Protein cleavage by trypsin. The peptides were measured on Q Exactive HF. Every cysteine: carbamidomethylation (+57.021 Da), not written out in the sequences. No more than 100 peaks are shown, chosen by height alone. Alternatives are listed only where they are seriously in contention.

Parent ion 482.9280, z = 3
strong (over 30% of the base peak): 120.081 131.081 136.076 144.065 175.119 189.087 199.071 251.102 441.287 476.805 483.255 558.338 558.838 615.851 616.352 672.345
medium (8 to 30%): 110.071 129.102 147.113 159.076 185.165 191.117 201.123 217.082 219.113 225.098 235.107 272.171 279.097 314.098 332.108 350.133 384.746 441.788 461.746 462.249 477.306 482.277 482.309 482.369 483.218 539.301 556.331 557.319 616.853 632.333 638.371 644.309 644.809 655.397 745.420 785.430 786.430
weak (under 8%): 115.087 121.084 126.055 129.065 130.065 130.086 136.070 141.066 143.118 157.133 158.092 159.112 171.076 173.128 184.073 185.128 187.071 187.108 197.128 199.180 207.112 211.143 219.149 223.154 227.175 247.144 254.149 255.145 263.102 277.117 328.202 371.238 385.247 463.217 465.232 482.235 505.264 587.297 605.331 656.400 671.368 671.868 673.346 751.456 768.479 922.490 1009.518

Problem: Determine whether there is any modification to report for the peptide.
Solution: No, none to report.

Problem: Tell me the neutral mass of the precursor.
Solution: 1445.762 Da, obtained as 3 × (m/z − 1.00728).

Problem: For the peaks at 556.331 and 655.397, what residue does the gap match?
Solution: Delta = 99.066; match: valine (V) (residue mass 99.068).

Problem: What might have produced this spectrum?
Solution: {"DTDYALLVGARPR": "99%"}

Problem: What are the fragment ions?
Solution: int. GA 129.065, Imm-Y 136.076, int. AL-CO 157.133, y1-NH3 158.092, y1 175.119, int. AL 185.128, a2 189.087, b2-H2O 199.071, int. LL-CO 199.180, int. YA-CO 207.112, b2 217.082, int. LL 227.175, int. YA 235.107, int. DY-CO 251.102, y2-NH3 255.145, y2 272.171, int. DY 279.097, b3-H2O 314.098, y6^2 328.202, b3 332.108, int. DYA 350.133, y7^2 384.746, y7^2 13C 385.247, y8^2 441.287, y8^2 13C 441.788, int. DYAL 463.217, y9^2 476.805, y9^2 13C 477.306, y5-NH3 539.301, y5 556.331, y10^2 558.338, y10^2 13C 558.838, y11^2 615.851, y11^2 13C 616.352, y11^2 13C2 616.853, y6-NH3 638.371, y6 655.397, y6 13C 656.400, y7-NH3 751.456, y7 768.479